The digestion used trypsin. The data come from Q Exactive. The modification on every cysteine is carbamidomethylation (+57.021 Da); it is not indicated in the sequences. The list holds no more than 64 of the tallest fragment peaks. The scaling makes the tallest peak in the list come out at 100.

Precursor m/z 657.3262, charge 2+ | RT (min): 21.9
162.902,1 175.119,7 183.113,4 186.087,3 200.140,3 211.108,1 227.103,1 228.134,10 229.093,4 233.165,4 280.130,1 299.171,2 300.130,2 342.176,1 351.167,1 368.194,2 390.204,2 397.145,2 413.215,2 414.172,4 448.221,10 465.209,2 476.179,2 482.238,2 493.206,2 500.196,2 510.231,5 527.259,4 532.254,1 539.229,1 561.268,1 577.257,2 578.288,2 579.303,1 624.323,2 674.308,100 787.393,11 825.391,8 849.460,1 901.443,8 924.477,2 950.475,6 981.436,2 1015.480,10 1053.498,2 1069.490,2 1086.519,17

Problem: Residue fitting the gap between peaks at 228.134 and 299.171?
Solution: Peak-to-peak difference 71.037; matches alanine (A), residue mass 71.037.

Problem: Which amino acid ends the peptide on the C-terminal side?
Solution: Arginine, i.e. R.

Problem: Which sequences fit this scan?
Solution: {"INANNIPEGSER": "99%"}

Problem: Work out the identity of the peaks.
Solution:
- y6, 674.308
- y10, 1086.519
- y7, 787.393
- b2, 228.134
- y9, 1015.480
- y4, 448.221
- y8, 901.443
- y1, 175.119
- b5-NH3, 510.231
- b5, 527.259
- int. NANN, 414.172
- int. NN, 229.093
- int. NA, 186.087
- a2, 200.140
- y5, 577.257
- int. NAN, 300.130
- b3, 299.171
- y10-NH3, 1069.490
- b4, 413.215
- int. PEGSE, 500.196
- int. PE, 227.103
- int. NNI, 342.176
- b2-NH3, 211.108

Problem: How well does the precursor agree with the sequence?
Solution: The mass error is +0.5 ppm, as the calculated m/z is 657.3258.

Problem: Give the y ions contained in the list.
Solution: y1, y4, y5, y6, y7, y8, y9 and y10.

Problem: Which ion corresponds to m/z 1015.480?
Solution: m/z 1015.480 is assigned as y9, that is, the last 9 residues (NNIPEGSER), charge 1+.